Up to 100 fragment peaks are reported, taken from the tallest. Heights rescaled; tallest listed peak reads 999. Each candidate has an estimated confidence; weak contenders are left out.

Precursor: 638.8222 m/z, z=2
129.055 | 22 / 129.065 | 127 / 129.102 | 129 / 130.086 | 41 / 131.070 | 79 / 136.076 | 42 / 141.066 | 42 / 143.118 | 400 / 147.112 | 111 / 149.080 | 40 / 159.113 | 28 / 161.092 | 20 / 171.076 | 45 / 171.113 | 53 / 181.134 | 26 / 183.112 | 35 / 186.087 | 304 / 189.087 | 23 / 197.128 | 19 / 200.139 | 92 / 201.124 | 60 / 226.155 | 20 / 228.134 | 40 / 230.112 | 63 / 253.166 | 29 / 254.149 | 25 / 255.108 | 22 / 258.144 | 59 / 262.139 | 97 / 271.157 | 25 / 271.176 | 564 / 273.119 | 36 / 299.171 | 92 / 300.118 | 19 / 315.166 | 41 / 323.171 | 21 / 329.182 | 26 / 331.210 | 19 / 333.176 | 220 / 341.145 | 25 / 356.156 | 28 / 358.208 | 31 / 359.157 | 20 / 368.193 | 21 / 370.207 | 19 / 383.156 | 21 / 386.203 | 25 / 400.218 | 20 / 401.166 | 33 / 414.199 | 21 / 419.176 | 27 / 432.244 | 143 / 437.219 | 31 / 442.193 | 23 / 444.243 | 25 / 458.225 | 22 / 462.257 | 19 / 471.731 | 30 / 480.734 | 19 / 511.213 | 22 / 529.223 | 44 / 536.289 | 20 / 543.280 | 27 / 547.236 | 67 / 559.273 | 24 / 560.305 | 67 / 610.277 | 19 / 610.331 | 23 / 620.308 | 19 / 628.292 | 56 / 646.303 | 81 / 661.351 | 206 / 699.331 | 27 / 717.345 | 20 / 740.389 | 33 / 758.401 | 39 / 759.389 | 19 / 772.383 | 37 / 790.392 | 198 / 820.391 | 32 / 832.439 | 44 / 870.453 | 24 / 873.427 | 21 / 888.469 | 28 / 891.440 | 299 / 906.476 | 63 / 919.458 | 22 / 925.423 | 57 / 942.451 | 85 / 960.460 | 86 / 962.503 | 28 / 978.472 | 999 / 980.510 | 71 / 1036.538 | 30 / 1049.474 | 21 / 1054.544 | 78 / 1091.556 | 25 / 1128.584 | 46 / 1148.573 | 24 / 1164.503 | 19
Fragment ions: 129.065 [b2], 129.102 [y1-H2O], 130.086 [y1-NH3], 143.118 [int. GI-CO], 147.112 [y1], 161.092 [int. ST-CO], 171.076 [int. ST-H2O], 171.113 [int. GI], 183.112 [int. IS-H2O], 186.087 [b3], 189.087 [int. ST], 200.139 [int. QV-CO], 201.124 [int. IS], 228.134 [int. QV], 230.112 [int. TQ], 258.144 [int. GIS], 262.139 [y2], 271.176 [a4], 299.171 [b4], 315.166 [y3-H2O], 329.182 [int. TQV], 333.176 [y3], 341.145 [int. ETQ-H2O], 358.208 [a5], 359.157 [int. ETQ], 368.193 [b5-H2O], 386.203 [b5], 400.218 [int. TQVA], 414.199 [int. QVAD], 419.176 [int. STET], 432.244 [y4], 437.219 [y8-H2O++], 458.225 [int. ETQV], 480.734 [y9-H2O++], 543.280 [y5-NH3], 560.305 [y5], 661.351 [y6], 699.331 [b8-H2O], 717.345 [b8], 772.383 [y7-H2O], 790.392 [y7], 873.427 [y8-H2O], 891.440 [y8], 960.460 [y9-H2O], 978.472 [y9], 1091.556 [y10], 1148.573 [y11]
Proposed peptides:
1) AGGISTETQVADK (high)
Chemical formula: C52H89N15O22 | Explained intensity: 74% | Bond coverage: 11 of 12 | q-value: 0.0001 | Species: Marchantia polymorpha

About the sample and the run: The sample originates from Marchantia polymorpha. The digest was prepared with trypsin. Instrument used: Orbitrap Exploris 480. Fragmentation used: HCD.